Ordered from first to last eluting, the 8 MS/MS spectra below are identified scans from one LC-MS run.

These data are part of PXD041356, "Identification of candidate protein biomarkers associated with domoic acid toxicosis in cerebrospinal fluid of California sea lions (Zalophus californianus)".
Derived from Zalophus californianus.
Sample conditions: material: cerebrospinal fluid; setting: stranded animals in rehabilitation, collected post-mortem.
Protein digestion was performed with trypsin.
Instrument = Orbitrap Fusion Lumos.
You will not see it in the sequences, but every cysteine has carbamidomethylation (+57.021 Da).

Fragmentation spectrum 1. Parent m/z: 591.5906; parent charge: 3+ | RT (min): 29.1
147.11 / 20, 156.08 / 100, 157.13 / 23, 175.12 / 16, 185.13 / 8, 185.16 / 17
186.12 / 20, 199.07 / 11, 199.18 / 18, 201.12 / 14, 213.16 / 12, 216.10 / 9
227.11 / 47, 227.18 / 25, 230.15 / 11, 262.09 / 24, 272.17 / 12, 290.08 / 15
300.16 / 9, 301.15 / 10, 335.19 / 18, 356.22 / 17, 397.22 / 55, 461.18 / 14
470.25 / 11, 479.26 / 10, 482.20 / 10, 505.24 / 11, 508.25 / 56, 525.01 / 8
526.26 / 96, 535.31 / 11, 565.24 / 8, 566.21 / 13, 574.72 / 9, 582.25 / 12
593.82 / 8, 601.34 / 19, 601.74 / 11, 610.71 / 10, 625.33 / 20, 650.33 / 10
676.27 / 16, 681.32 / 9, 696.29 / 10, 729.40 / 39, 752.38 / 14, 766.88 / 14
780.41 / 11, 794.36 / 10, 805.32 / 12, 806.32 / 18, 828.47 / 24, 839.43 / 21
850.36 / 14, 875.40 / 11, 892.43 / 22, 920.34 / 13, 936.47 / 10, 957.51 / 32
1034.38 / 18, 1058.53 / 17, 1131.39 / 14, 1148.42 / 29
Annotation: 156.08 y1 +H; 227.11 y2 +A; 397.22 y4 +GL; 526.26 y5 +E; 625.33 y6 +V; 186.12 b2 +GK; 301.15 b3 +D; 461.18 b4 +C; 676.27 b6 +SQ; 920.34 b8 +ED; 1034.38 b9 +N; 1148.42 b10 +N; 574.72 b10++; 508.25 y5-H2O; 1131.39 b10-NH3; 566.21 b10-NH3++; 157.13 LA-CO internal; 185.13 LA internal; 216.10 SQ internal; 300.16 EGL internal
Proposed peptides: {"GKDCSQEDNNVEGLAH": "confident"}
PTMs: only the fixed ones; Elemental formula: C69H109N23O30S; Observed mass: 1771.750 Da

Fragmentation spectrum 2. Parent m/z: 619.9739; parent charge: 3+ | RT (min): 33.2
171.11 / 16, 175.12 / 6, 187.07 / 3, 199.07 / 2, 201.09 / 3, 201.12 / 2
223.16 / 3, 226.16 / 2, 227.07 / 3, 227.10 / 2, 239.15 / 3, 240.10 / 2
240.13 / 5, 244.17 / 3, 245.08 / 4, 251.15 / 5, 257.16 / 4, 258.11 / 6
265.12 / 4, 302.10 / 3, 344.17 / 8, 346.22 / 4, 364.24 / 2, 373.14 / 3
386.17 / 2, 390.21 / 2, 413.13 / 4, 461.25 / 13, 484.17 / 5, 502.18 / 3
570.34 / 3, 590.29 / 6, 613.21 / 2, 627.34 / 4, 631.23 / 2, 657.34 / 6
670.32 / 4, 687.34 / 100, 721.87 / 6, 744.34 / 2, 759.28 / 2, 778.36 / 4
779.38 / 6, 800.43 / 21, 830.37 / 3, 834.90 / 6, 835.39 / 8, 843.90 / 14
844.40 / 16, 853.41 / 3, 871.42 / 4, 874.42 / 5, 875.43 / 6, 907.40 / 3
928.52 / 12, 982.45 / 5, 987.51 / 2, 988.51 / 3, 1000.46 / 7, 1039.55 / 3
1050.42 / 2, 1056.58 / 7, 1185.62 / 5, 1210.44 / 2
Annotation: 175.12 y1 +R; 390.21 y3 +TN; 461.25 y4 +A; 590.29 y5 +E; 687.34 y6 +P; 344.17 y6++; 800.43 y7 +I; 928.52 y8 +K; 1056.58 y9 +Q; 1185.62 y10 +E; 657.34 y12++ +GA; 721.87 y13++ +E; 779.38 y14++ +D; 843.90 y15++ +E; 171.11 b2 +AV; 670.32 y6-NH3; 1039.55 y9-NH3; 834.90 y15-H2O++; 187.07 EG internal; 201.09 AE internal; 227.07 ED-H2O internal; 227.10 PE internal; 240.10 EQ-H2O internal; 245.08 ED internal; 257.16 QK internal; 258.11 EQ internal; 302.10 DEG internal; 373.14 DEGA internal; 386.17 GAEQ internal; 835.39 y15-H2O++ 13C; 844.40 y15++ 13C
Proposed peptides: {"AVEDEGAEQKIPEATNR via the M+1 peak": "confident"}
PTMs: none; Elemental formula: C76H125N23O31; Observed mass: 1856.900 Da (M+1 peak)

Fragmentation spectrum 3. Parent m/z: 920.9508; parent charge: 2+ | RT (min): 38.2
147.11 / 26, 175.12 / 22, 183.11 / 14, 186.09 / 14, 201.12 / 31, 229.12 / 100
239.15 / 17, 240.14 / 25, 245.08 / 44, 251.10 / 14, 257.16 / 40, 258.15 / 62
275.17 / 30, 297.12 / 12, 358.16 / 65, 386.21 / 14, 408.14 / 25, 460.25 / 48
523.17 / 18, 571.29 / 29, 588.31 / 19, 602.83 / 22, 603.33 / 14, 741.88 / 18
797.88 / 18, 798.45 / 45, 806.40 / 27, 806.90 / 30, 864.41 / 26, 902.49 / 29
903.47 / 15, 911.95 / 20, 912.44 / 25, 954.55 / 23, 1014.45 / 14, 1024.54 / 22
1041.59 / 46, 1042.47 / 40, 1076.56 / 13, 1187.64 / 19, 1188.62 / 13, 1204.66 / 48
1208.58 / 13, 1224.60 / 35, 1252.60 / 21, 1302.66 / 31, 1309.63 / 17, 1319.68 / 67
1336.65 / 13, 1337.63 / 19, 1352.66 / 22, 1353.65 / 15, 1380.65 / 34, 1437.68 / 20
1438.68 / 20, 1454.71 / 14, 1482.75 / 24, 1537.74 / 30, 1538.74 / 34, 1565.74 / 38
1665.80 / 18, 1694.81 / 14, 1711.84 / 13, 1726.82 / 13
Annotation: 147.11 y1 +K; 275.17 y2 +Q; 460.25 y4 +GQ; 588.31 y5 +Q; 798.45 y7 +PI; 954.55 y8 +R; 1041.59 y9 +S; 1204.66 y10 +Y; 602.83 y10++; 1319.68 y11 +D; 1482.75 y12 +Y; 741.88 y12++; 806.40 y13++ +E; 1726.82 y14 +D; 229.12 b2 +ID; 358.16 b3 +E; 1042.47 b8; 1252.60 b10 +PI; 1380.65 b11 +Q; 1437.68 b12 +G; 1565.74 b13 +Q; 257.16 y2-H2O; 258.15 y2-NH3; 386.21 y3-NH3; 571.29 y5-NH3; 1024.54 y9-NH3; 1187.64 y10-NH3; 1302.66 y11-NH3; 797.88 y13-NH3++; 201.12 a2; 1224.60 a10; 1352.66 a11; 1537.74 a13; 911.95 prec-NH3++; 186.09 QG internal; 245.08 DE internal; 251.10 YS internal; 408.14 DEY internal; 523.17 DEYD internal; 806.90 y13++ 13C; 912.44 prec-NH3++ 13C; 1438.68 b12 13C; 1538.74 a13 13C
Proposed peptides: {"IDEYDYSRPIQGQQK via the M+1 peak": "confident"}
PTMs: none; Elemental formula: C80H122N22O28; Observed mass: 1839.887 Da (M+1 peak)

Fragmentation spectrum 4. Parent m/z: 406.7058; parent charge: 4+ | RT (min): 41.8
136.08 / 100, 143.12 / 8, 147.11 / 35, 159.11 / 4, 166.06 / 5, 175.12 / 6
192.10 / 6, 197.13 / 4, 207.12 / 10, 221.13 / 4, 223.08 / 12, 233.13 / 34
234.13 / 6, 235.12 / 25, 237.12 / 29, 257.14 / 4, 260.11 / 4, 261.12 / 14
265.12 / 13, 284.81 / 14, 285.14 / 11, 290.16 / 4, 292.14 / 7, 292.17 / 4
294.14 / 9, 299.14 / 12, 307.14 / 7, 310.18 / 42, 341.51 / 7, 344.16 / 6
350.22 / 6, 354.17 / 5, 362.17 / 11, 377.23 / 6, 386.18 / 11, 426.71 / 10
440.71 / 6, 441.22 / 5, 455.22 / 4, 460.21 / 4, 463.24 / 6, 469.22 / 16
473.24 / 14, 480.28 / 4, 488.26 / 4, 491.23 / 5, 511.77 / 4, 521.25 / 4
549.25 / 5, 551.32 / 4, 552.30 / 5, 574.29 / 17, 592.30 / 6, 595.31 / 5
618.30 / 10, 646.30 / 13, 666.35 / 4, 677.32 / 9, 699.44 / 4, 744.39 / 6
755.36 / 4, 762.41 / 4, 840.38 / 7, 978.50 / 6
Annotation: 147.11 y1 +K; 310.18 y2 +Y; 473.24 y3 +Y; 237.12 y3++; 574.29 y4 +T; 744.39 y6 +GI; 978.50 y8 +PH; 261.12 b2 +PY; 362.17 b3 +T; 646.30 b5 +FH; 440.71 b7++ +PH; 294.14 b7+++; 469.22 b8++ +G; 292.17 y2-H2O; 755.36 y12-NH3++; 344.16 b3-H2O; 491.23 b4-H2O; 460.21 b8-H2O++; 233.13 a2; 618.30 a5; 207.12 HP-CO internal; 235.12 HP internal; 265.12 YT internal; 292.14 PHG internal; 386.18 TFH internal; 136.08 Y immonium
Proposed peptides: {"PYTFHPHGITYYK": "confident"}
PTMs: none; Elemental formula: C80H106N18O19; Observed mass: 1622.794 Da

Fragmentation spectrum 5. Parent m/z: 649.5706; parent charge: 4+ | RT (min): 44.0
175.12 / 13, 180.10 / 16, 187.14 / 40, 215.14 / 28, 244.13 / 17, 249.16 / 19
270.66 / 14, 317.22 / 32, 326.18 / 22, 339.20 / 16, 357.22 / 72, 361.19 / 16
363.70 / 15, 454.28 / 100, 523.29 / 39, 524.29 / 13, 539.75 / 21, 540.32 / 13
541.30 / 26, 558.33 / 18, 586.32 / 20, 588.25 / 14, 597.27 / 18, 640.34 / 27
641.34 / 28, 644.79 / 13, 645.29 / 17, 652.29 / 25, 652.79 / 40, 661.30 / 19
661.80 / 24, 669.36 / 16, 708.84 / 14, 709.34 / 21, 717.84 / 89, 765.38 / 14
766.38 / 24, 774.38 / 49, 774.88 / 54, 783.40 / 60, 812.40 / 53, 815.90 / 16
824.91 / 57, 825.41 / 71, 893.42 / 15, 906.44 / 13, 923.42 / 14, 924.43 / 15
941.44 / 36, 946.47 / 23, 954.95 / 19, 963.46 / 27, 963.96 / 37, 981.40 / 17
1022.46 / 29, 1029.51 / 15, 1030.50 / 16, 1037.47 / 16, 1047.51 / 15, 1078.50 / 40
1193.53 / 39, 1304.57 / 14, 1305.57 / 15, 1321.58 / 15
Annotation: 317.22 y3 +GLK; 454.28 y4 +H; 640.34 y6 +AD; 812.40 y8 +GD; 941.44 y9 +E; 1078.50 y10 +H; 539.75 y10++; 1193.53 y11 +D; 597.27 y11++; 1321.58 y12 +Q; 661.30 y12++; 717.84 y13++ +L; 774.38 y14++ +L; 824.91 y15++ +T; 906.44 y16++ +Y; 963.46 y18++ +GG; 244.13 b2 +KD; 357.22 b3 +L; 541.30 b5 +PS; 669.36 b6 +Q; 363.70 b7++ +G; 783.40 b8 +G; 946.47 b9 +Y; 1047.51 b10 +T; 1304.57 y12-NH3; 652.29 y12-H2O++; 652.79 y12-NH3++; 708.84 y13-H2O++; 815.90 y15-H2O++; 954.95 y18-NH3++; 339.20 b3-H2O; 523.29 b5-H2O; 326.18 b6-H2O++; 766.38 b8-NH3; 1029.51 b10-H2O; 1030.50 b10-NH3; 187.14 TL-CO internal; 215.14 TL internal; 641.34 y6 13C; 661.80 y12++ 13C; 709.34 y13-H2O++ 13C; 774.88 y14++ 13C; 825.41 y15++ 13C; 963.96 y18++ 13C; 1305.57 y12-NH3 13C
Proposed peptides: {"KDLPSQGGYTLLQDHEGDADHGLK via the M+1 peak": "confident"}
PTMs: none; Elemental formula: C111H172N32O40; Observed mass: 2594.253 Da (M+1 peak)

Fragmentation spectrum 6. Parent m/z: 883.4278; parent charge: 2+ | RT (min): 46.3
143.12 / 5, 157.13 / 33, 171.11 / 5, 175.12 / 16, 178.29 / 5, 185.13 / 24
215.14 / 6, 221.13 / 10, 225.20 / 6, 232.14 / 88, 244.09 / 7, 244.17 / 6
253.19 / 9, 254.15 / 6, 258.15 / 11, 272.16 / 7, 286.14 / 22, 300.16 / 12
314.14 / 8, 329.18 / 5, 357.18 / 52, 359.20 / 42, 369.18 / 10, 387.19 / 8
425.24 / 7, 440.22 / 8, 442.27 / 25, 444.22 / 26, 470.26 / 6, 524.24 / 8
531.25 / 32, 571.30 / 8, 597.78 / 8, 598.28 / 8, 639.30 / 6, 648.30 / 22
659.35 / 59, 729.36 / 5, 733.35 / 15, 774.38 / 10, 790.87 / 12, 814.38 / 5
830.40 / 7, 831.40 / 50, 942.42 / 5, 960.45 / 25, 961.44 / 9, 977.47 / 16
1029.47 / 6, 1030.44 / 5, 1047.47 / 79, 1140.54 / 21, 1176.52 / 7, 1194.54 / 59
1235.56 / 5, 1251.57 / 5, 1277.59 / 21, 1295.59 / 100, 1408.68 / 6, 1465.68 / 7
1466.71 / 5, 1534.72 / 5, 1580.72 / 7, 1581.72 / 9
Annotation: 175.12 y1 +R; 232.14 y2 +G; 444.22 y4 +PD; 531.25 y5 +S; 659.35 y6 +K; 774.38 y7 +D; 831.40 y8 +G; 960.45 y9 +E; 1047.47 y10 +S; 524.24 y10++; 1194.54 y11 +F; 597.78 y11++; 1295.59 y12 +T; 648.30 y12++; 1408.68 y13 +I; 733.35 y14++ +G; 1580.72 y15 +D; 790.87 y15++; 185.13 b2 +AL; 300.16 b3 +D; 357.18 b4 +G; 470.26 b5 +I; 814.38 y8-NH3; 1029.47 y10-H2O; 1030.44 y10-NH3; 1176.52 y11-H2O; 1277.59 y12-H2O; 157.13 a2; 272.16 a3; 329.18 a4; 442.27 a5; 143.12 GI-CO internal; 171.11 GI internal; 215.14 IT internal; 286.14 LDG internal; 387.19 DGIT internal; 598.28 y11++ 13C; 1581.72 y15 13C
Proposed peptides: {"ALDGITFSEGDKSPDGR via the M+1 peak": "confident"}
PTMs: none; Elemental formula: C74H117N21O29; Observed mass: 1764.841 Da (M+1 peak)

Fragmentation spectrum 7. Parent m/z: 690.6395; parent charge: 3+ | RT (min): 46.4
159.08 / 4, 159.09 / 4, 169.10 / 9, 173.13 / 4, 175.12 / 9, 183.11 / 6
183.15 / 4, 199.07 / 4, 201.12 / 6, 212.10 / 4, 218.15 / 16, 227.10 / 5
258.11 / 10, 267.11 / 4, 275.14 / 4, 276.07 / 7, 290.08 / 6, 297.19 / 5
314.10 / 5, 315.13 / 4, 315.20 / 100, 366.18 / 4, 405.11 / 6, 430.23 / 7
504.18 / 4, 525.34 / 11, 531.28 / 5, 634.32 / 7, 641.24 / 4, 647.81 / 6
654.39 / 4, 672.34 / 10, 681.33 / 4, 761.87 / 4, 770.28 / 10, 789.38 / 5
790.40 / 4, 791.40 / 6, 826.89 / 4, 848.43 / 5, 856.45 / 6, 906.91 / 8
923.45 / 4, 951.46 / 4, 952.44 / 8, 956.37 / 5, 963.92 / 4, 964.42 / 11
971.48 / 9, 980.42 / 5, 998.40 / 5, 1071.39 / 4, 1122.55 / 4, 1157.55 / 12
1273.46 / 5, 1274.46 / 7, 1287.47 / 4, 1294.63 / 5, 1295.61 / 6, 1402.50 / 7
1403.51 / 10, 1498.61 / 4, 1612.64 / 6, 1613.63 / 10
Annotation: 218.15 y2 +AK; 315.20 y3 +P; 525.34 y5 +PI; 654.39 y6 +E; 856.45 y8 +SD; 971.48 y9 +D; 1157.55 y10 +W; 1294.63 y11 +H; 647.81 y11++; 761.87 y13++ +VE; 963.92 y16++ +DCE; 258.11 b3 +AAD; 201.12 y2-NH3; 297.19 y3-H2O; 169.10 PA internal; 227.10 EP internal; 267.11 EH internal; 276.07 DC internal; 290.08 CE internal; 366.18 VEH internal; 405.11 DCE internal; 504.18 DCEV internal; 159.09 W immonium; 964.42 y16++ 13C
Proposed peptides: {"AADCEVEHWDSDEPIPAK via the M+1 peak": "confident"}
PTMs: only the fixed ones; Elemental formula: C88H129N23O33S; Observed mass: 2068.897 Da (M+1 peak)

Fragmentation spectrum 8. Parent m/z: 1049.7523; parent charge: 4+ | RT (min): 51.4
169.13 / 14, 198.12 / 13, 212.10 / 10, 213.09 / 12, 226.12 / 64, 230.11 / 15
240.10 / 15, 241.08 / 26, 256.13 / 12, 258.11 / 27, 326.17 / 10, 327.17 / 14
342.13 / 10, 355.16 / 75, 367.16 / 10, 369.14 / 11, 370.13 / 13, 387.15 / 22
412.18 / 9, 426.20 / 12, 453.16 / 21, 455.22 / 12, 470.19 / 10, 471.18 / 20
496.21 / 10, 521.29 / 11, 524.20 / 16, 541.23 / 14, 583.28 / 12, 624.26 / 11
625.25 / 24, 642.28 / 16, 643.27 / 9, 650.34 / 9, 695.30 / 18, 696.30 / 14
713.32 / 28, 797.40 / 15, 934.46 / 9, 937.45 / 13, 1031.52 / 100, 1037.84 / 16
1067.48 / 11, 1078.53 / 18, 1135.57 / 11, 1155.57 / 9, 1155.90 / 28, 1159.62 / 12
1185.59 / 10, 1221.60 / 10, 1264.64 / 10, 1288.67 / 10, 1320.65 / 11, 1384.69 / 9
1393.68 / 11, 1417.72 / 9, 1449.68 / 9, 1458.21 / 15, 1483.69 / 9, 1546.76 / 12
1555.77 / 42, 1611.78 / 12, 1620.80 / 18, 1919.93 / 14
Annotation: 521.29 y5; 650.34 y6 +E; 797.40 y7 +F; 934.46 y8 +H; 1031.52 y9 +P; 1159.62 y10 +K; 1919.93 y16; 1078.53 y18++ +HV; 1185.59 y20++ +TI; 1264.64 y22++ +SA; 1555.77 y27++; 1155.57 y30+++ +PQE; 258.11 b2 +QE; 387.15 b3 +E; 1384.69 y24-NH3++; 1546.76 y27-H2O++; 1611.78 y28-NH3++; 240.10 b2-H2O; 241.08 b2-NH3; 369.14 b3-H2O; 370.13 b3-NH3; 470.19 b4-H2O; 471.18 b4-NH3; 541.23 b5-H2O; 642.28 b6-H2O; 643.27 b6-NH3; 713.32 b7-H2O; 1067.48 b10-H2O; 230.11 a2; 198.12 PQ-CO internal; 226.12 PQ internal; 326.17 EPV internal; 355.16 PQE internal; 426.20 APQE internal; 455.22 EPVE internal; 583.28 PVEEQ internal; 1155.90 y30+++ 13C
Proposed peptides: {"QEETATAPQEPVEEQSATIHVSETWEQKPHFESSTVK via the M+1 peak": "probable"}
PTMs: none; Elemental formula: C181H276N48O67; Observed mass: 4194.980 Da (M+1 peak)